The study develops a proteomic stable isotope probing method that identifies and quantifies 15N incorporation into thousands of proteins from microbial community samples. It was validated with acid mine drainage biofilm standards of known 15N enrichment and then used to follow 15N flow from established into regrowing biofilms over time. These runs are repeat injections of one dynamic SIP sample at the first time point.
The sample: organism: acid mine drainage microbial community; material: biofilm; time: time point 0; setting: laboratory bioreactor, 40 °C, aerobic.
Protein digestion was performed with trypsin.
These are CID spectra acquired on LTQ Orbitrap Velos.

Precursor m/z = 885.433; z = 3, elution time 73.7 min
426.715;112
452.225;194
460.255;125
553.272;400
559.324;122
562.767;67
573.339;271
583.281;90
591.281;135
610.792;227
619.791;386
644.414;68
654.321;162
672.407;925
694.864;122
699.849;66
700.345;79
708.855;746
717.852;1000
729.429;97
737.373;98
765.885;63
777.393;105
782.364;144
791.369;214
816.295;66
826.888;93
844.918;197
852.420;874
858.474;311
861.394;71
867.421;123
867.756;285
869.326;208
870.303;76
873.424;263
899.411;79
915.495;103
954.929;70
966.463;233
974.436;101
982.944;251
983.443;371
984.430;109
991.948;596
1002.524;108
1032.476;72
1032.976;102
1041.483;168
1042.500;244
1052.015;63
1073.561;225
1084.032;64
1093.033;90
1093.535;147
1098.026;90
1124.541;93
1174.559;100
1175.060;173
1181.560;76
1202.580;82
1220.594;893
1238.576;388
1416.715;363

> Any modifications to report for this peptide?
Yes. The peptide carries the following: oxidation on M13.

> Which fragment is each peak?
452.225 -> y3 +YNR; 553.272 -> y4 +T; 654.321 -> y5 +T; 852.420 -> y7 +PT; 426.715 -> y7++; 966.463 -> y8 +N; 1124.541 -> y10 +GT; 562.767 -> y10++; 1181.560 -> y11 +G; 591.281 -> y11++; 1238.576 -> y12 +G; 619.791 -> y12++; 717.852 -> y14++ +PV; 791.369 -> y15++ +M(ox); 826.888 -> y16++ +A; 991.948 -> y20++; 1041.483 -> y21++ +V; 1098.026 -> y22++ +L; 460.255 -> b5; 573.339 -> b6 +L; 672.407 -> b7 +V; 729.429 -> b8 +G; 858.474 -> b9 +E; 915.495 -> b10 +G; 1002.524 -> b11 +S; 1073.561 -> b12 +A; 1220.594 -> b13 +M(ox); 1416.715 -> b15 +PV; 610.792 -> y12-H2O++; 782.364 -> y15-H2O++; 861.394 -> y17-H2O++; 954.929 -> y19-NH3++; 982.944 -> y20-H2O++; 1032.476 -> y21-H2O++; 1032.976 -> y21-NH3++; 1202.580 -> b13-H2O; 644.414 -> a7; 983.443 -> y20-H2O++ 13C

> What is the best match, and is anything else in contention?
- IGAFALVGEGSAM(ox)PVGGGTNPTTTYNR	very strong

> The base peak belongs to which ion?
m/z 717.852 corresponds to y14++, i.e. the last 14 residues (PVGGGTNPTTTYNR), charge 2+.